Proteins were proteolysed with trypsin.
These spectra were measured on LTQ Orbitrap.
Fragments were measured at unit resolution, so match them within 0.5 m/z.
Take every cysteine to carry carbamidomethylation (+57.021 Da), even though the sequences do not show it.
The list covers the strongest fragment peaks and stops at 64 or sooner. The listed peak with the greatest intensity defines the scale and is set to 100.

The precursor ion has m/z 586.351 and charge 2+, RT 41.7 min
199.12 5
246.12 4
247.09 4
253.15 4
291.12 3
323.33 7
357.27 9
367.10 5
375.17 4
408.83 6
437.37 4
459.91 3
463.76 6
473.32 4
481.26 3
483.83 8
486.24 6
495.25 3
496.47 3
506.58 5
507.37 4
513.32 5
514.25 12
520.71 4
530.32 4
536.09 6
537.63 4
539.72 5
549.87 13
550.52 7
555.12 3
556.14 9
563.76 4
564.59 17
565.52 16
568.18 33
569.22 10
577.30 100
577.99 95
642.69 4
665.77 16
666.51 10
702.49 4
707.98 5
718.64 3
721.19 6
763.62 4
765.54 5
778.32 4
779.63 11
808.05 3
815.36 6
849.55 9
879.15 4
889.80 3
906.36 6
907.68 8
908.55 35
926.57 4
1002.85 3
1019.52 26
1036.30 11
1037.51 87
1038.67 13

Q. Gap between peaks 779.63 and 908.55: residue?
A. Gap of 128.92 observed, consistent with residue mass 129.04 for glutamate (E).

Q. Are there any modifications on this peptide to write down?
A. Yes. Present: a heavy SILAC label on K1 and a heavy SILAC label on K10.

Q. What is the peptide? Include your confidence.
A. K(+6.02)EELTLEGIK(+6.02) (99%)

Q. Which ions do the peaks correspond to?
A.
- 246.12: b2-H2O
- 247.09: b2-NH3
- 323.33: y3
- 375.17: b3-H2O
- 577.30: precursor-H2O++
- 666.51: y6
- 702.49: b6-H2O
- 779.63: y7
- 849.55: b7
- 908.55: y8
- 1019.52: b9
- 1037.51: y9
- 1038.67: y9 M+1

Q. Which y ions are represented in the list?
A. y3, y6, y7, y8 and y9.

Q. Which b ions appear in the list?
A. b7 and b9.

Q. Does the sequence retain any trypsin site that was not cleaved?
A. None were missed.

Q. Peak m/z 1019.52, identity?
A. Peak at m/z 1019.52, assigned b9: the first 9 residues (KEELTLEGI), charge 1+.